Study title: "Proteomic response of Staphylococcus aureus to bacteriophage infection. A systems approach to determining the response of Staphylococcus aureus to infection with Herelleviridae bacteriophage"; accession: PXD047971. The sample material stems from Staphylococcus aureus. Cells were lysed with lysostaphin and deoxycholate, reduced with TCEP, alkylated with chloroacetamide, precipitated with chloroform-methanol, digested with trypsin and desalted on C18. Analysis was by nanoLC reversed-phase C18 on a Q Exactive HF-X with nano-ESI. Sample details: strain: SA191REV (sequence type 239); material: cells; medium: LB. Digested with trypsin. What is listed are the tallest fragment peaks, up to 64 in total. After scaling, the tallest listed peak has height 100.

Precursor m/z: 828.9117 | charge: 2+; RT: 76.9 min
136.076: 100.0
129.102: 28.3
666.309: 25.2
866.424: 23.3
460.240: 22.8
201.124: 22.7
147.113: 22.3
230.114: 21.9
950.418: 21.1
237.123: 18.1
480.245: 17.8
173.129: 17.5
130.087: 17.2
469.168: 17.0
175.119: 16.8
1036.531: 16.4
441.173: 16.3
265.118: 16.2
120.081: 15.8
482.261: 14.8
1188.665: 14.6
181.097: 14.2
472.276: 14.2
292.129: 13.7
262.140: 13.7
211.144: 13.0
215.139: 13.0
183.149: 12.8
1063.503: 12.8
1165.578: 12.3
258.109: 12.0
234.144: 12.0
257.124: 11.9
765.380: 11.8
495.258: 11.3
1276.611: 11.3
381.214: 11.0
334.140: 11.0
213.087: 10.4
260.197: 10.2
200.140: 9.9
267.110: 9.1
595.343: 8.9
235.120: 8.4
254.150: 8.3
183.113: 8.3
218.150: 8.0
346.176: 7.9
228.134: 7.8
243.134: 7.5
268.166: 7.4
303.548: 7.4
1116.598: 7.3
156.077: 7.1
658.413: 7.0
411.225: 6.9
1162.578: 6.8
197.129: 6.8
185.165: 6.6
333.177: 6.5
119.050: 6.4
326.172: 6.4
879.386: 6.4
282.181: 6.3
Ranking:
1. DSEHPLAEAIVNYAK [95%]
PTMs: none | Monoisotopic mass: 1655.8155 Da | Intensity explained: 42% | Bonds covered: 8 of 14 | Source protein: Copper-exporting P-type ATPase (copA, Q99R80) | Location: 526-540 | Taxon: Staphylococcus aureus | Residues whose order the peaks leave open: D1-H4, P5-E8
Fragment assignments:
- y1-H2O, 129.102
- y1-NH3, 130.087
- imm(Y), 136.076
- y1, 147.113
- y2-H2O, 200.140
- y2-NH3, 201.124
- y2, 218.150
- internal PLA, 282.181
- y3, 381.214
- internal PLAE, 411.225
- a4, 441.173
- b4, 469.168
- internal PLAEA, 482.261
- y4, 495.258
- internal PLAEAI, 595.343
- b8, 879.386
- b9, 950.418
- b10, 1063.503
- b11, 1162.578
- y11, 1188.665
- b12, 1276.611